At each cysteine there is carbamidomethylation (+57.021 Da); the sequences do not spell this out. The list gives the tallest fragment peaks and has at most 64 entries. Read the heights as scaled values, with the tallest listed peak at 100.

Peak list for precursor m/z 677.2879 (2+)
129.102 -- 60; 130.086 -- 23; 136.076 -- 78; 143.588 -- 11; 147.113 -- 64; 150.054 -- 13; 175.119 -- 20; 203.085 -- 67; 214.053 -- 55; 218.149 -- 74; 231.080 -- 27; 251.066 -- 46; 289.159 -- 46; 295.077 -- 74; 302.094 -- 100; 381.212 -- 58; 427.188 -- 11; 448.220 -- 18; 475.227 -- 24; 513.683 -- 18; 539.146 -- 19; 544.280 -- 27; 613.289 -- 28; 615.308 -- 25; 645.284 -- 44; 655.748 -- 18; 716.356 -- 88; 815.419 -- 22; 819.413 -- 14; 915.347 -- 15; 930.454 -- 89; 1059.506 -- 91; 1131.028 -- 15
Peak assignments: {"y(1) +K": 147.113, "y(2) +A": 218.149, "y(3) +Y": 381.212, "y(4) +Y": 544.280, "y(5) +A": 615.308, "y(6) +T": 716.356, "y(7) +V": 815.419, "y(8) +D": 930.454, "y(9) +E": 1059.506, "b(2) +M[Oxidation]M[Oxidation]": 295.077, "b(4) +ED": 539.146, "y(1)-H2O": 129.102, "y(1)-NH3": 130.086, "b(2)-CH4SO": 231.080, "precursor-CH4SO++": 645.284, "immonium Y": 136.076}
Likeliest peptide: M[Oxidation]M[Oxidation]EDVTAYYAK (99%)
Calculated mass: 1352.5628 Da
Precursor mass error: -1.2 ppm
Intensity explained: 63%
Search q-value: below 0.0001
Measured neutral mass: 1352.561 Da

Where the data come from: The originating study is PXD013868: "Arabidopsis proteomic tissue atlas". The biological source of the sample is Arabidopsis thaliana. Experimental condition: strain: Columbia-0; genotype: wild type. Proteolysis: trypsin. The fragmentation method was HCD, and the measurements were made on Q Exactive HF.